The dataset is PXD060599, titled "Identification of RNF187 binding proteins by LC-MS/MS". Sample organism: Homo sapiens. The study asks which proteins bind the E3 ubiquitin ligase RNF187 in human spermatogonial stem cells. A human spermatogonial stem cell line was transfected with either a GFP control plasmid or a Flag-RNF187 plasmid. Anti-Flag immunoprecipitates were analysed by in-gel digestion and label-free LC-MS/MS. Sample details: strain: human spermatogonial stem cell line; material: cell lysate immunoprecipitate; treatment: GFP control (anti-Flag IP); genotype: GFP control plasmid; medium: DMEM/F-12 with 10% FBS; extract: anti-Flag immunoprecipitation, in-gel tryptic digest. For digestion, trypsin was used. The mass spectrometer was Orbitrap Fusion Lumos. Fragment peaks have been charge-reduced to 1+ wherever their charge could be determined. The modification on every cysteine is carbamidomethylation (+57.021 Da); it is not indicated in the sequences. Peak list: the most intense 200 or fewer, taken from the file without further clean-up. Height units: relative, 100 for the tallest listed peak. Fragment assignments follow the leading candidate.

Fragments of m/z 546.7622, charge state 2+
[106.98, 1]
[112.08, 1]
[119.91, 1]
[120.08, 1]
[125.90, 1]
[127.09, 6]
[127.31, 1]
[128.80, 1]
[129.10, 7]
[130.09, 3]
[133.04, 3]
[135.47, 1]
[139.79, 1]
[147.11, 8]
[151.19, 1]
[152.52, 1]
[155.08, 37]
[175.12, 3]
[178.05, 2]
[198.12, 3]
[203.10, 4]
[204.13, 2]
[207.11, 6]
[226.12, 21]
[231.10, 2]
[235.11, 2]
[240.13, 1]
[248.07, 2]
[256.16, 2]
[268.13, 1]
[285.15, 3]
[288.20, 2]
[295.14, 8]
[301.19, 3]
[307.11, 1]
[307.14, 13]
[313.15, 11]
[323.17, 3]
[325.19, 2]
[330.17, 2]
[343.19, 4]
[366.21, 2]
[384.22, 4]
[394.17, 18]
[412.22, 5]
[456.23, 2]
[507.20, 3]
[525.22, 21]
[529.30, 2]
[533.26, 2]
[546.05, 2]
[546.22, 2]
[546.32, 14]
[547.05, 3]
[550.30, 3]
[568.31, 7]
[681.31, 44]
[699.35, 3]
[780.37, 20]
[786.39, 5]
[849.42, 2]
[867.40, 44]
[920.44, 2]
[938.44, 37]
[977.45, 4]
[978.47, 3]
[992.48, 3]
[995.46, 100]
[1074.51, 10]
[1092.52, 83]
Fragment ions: 147.11: y1 +K, 307.14: y2 +C, 681.31: y5 +DKM, 780.37: y6 +V, 313.15: b3 +SQP, 412.22: b4 +V, 129.10: y1-H2O, 130.09: y1-NH3, 295.14: b3-H2O, 285.15: a3, 384.22: a4, 1092.52: parent, 133.04: C(cam) immonium
ID: SQPVDKMCK
Est. probability: 90%
Close rivals: none close
PTMs: only the fixed ones
Precursor error: -0.5 ppm
Matched intensity: 34%
Bond coverage: 4 of 8
Observed mass: 1091.510 Da
Order taken from the database: S1-P3, D5-M7